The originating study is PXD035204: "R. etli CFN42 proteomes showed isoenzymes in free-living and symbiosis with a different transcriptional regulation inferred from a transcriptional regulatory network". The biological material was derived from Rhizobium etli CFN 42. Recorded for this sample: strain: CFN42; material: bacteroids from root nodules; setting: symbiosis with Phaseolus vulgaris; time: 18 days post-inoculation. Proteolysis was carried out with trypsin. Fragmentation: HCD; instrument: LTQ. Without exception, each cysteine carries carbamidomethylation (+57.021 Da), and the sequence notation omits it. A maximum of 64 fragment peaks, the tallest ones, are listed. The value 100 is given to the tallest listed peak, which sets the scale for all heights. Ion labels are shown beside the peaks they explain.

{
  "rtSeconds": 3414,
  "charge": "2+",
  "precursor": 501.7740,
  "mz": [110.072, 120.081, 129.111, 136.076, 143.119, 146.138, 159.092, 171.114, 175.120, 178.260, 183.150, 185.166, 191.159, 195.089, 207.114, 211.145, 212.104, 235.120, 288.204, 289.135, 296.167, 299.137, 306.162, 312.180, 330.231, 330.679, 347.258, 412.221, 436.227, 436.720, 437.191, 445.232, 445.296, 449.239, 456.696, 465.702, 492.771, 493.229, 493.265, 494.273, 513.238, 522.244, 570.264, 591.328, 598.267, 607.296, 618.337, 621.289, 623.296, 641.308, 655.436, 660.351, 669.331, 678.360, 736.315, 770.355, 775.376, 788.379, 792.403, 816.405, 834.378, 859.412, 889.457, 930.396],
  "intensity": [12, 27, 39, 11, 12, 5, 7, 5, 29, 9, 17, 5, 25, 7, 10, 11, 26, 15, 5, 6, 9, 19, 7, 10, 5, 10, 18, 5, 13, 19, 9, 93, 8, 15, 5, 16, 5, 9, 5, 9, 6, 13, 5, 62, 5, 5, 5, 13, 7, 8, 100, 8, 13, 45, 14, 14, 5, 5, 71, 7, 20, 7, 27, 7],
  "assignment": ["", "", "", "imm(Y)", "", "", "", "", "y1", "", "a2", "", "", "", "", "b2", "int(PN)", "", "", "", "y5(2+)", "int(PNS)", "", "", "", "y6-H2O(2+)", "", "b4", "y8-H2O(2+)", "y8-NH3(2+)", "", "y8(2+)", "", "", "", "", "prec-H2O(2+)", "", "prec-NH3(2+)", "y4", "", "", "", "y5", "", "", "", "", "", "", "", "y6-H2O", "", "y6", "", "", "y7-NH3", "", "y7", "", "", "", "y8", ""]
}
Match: LPNSPGVYR
Probability: 99%
Molecular formula: C45H71N13O13
Precursor mass error: +4.0 ppm
Share of listed intensity explained: 48%
Bonds covered: 6 of 8
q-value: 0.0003
Protein's organism: Rhizobium etli
Observed mass: 1001.533 Da
Order taken from the database: G6-Y8